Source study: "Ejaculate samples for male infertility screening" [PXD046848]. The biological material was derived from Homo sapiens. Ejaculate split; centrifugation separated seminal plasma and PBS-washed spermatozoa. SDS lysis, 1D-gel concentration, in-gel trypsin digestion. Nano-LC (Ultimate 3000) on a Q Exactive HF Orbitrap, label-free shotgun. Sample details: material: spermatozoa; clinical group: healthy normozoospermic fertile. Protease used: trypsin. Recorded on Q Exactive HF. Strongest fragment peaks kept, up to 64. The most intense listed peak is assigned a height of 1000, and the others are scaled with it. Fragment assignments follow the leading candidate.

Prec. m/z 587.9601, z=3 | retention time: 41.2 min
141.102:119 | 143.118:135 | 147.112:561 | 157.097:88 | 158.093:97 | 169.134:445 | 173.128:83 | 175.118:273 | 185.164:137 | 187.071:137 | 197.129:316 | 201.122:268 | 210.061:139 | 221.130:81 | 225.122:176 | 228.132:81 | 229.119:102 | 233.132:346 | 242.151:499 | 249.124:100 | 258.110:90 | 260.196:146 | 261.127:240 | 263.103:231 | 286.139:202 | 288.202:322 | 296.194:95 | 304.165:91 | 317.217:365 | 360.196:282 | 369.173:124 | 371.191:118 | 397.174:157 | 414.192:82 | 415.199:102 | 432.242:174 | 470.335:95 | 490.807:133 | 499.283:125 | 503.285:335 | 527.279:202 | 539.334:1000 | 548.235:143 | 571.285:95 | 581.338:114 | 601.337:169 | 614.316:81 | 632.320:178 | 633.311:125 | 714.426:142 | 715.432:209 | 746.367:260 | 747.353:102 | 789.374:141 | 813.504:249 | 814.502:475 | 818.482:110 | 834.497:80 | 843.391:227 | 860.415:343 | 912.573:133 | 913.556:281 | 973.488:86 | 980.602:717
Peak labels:
147.112 → y_1
260.196 → y_2
317.217 → y_3
432.242 → y_4
503.285 → y_5
632.320 → y_6
746.367 → y_7
860.415 → y_8
973.488 → y_9
242.151 → b_2
371.191 → b_3
527.279 → b_5
789.374 → b_7
614.316 → y_6-H2O
843.391 → y_8-NH3
225.122 → b_2-NH3
499.283 → a_5
286.139 → internal EGV
304.165 → internal GVF
Call: IQEGVFDINNEAN[Deamidated]GIK
Certainty: 99%
Other possibilities: none found
Mods: deamidation on N13
Monoisotopic mass: 1760.8581 Da
Error: +0.2 ppm
Matched intensity: 32%
Bond coverage: 12 of 15
From protein: Ras-related protein Rab-2A (RAB2A, P61019)
Neutral mass: 1760.858 Da